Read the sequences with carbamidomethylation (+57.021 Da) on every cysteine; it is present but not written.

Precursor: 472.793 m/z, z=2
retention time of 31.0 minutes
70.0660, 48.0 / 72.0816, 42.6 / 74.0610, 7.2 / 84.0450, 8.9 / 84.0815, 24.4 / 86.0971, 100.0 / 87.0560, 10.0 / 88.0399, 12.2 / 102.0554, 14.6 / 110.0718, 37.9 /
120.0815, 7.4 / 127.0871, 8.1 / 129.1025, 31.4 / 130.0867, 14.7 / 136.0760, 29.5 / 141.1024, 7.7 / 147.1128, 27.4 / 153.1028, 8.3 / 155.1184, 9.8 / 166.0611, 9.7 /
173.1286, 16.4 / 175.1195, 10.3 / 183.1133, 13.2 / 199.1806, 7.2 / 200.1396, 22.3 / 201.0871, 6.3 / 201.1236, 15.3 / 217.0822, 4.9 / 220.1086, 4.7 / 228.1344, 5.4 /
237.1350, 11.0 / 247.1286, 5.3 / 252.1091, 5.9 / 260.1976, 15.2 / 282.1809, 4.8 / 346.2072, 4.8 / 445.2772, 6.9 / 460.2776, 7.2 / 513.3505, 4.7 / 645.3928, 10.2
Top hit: LSVTVVQAK (99%)
Formula: C42H77N11O13; Calculated mass: 943.5702 Da; Intensity explained: 55%; Bonds covered: 5 of 8; Source protein: Toll interacting protein (TOLLIP, A0ABI7W756); Residues: 55-63; Protein's organism: Felis catus; Observed mass: 943.571 Da
Peak identities: {"147.1128": "y1", "346.2072": "y3", "445.2772": "y4", "645.3928": "y6", "201.1236": "b2", "129.1025": "y1-18", "130.0867": "y1-17", "200.1396": "y2-18", "183.1133": "b2-18", "282.1809": "b3-18", "173.1286": "a2", "72.0816": "imm(V)", "74.0610": "imm(T)", "84.0450": "imm(Q-17)", "84.0815": "imm(K-17)", "86.0971": "imm(L/I)"}

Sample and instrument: Sampled organism(s): Felis catus. Conditions of this sample: material: brain tissue; health: healthy. The peptides result from digestion with trypsin. Mass spectrometer Q Exactive HF, fragmentation HCD.